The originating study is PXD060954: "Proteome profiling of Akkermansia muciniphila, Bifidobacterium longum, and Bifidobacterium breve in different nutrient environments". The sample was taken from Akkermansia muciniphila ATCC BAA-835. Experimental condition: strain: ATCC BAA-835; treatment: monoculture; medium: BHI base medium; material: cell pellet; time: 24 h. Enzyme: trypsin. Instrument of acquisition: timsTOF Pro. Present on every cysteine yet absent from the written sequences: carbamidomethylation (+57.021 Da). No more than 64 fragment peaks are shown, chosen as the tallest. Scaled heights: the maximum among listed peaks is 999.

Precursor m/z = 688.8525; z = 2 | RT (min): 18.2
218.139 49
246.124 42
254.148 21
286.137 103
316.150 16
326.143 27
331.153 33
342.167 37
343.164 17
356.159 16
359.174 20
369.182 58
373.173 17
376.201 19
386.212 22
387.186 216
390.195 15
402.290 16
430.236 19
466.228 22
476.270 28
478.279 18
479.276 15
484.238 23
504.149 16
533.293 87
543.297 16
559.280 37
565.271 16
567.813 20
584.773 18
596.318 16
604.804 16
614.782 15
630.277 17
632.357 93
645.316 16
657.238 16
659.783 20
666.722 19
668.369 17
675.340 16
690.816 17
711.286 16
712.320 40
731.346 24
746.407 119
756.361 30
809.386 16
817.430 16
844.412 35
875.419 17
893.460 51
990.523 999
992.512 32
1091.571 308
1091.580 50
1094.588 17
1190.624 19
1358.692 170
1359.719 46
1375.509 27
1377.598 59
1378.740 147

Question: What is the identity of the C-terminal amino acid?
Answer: K, lysine.

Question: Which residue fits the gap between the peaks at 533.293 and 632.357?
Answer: Between the peaks lies a gap of 99.064, matching valine (V), for which the residue mass is 99.068.

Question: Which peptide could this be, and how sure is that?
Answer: ADVTPFNVGDTIK [99%]

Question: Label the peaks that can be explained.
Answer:
286.137 b3
316.150 internal DVT
369.182 b4-H2O
373.173 internal VGDT
387.186 b4
466.228 b5-H2O
476.270 y4
484.238 b5
533.293 y5
632.357 y6
746.407 y7
844.412 b8
893.460 y8
990.523 y9
1091.571 y10
1190.624 y11